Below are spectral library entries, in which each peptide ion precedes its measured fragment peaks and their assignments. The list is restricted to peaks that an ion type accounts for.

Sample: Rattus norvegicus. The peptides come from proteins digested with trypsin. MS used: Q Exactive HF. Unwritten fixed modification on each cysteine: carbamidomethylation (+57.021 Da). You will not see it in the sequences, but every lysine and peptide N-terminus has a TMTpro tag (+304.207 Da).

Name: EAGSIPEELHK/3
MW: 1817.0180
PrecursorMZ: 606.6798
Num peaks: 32
110.0711 39 immonium H
199.1076 8 internal-PE-CO
227.1025 23 internal-PE
251.1501 3 internal-LH
305.2143 11 tag ion
356.1451 30 internal-PEE
434.2568 14 b1
451.3196 72 y1
469.2289 6 internal-IPEE
505.2942 6 b2
562.3158 14 b3
570.3685 5 y2-H2O
588.3785 100 y2
621.3535 13 a4
631.3369 20 b4-H2O
649.3474 84 b4
701.4626 25 y3
734.4364 24 a5
744.4206 22 b5-H2O
762.4312 89 b5
812.4938 7 y4-H2O
830.5059 13 y4
941.5375 4 y5-H2O
959.5439 8 y5
988.5265 10 b7
1038.5886 7 y6-H2O
1056.6002 73 y6
1089.5756 3 a8
1117.5695 20 b8
1169.6838 3 y7
1230.6555 12 b9
1818.0210 44 p
Conf.: very strong, 99%

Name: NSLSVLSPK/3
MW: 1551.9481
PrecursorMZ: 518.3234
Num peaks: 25
159.1127 3 internal-SV-CO
173.1284 3 internal-SL-CO
187.1076 2 internal-SV
201.1233 5 internal-SL
305.2144 10 tag ion
419.2574 11 b1
451.3199 48 y1
478.2937 2 a2
488.2783 3 b2-H2O
506.2894 26 b2
548.3727 100 y2
591.3781 4 a3
601.3628 2 b3-H2O
617.3956 4 y3-H2O
619.3727 18 b3
635.4047 26 y3
678.4095 4 a4
688.3950 77 b4-H2O
706.4055 66 b4
730.4786 2 y4-H2O
748.4889 6 y4
777.4794 9 a5
787.4634 17 b5-H2O
805.4739 37 b5
918.5610 4 b6
Conf.: very strong, 99%

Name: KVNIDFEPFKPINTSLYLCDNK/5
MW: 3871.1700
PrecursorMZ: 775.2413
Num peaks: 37
120.0808 11 immonium F
136.0757 31 immonium Y
183.1491 7 internal-PI-CO
211.1440 4 internal-PI
216.0978 3 internal-NT
276.0649 3 internal-CD
305.2145 20 tag ion
325.1870 6 internal-PIN
451.3200 18 y1
548.3370 3 y2-NH3
565.3632 17 y2
677.4310 16 internal-PFK
680.3903 21 y3
737.5167 5 b1
823.3934 6 y4-NH3
840.4207 27 y4
950.6279 12 b3
953.4996 5 y5
1035.7196 4 a4
1063.7115 8 b4
1178.7393 47 b5
1325.8090 20 b6
1426.8556 8 a7
1454.8510 64 b7
1551.9012 5 b8
1670.9796 4 a9
1698.9727 7 b9
2103.2812 13 a10
2113.2617 9 b10-H2O
2131.2749 100 b10
2341.4141 10 b12
2455.4543 8 b13
2538.4807 3 b14-H2O
2556.5020 5 b14
2625.5225 16 b15-H2O
2643.5315 9 b15
2738.6062 4 b16-H2O
Conf.: very strong, 99%

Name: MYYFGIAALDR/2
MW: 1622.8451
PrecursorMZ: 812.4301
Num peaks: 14
120.0808 50 immonium F
136.0757 30 immonium Y
175.1189 100 y1
273.1188 13 y2-NH3
305.2144 31 tag ion
408.2597 15 a1
436.2547 41 b1
599.3182 24 b2
715.4087 13 y7
762.3806 32 b3
862.4771 10 y8
966.4714 29 b5
1079.5560 24 b6
1150.5925 22 b7
Conf.: very strong, 99%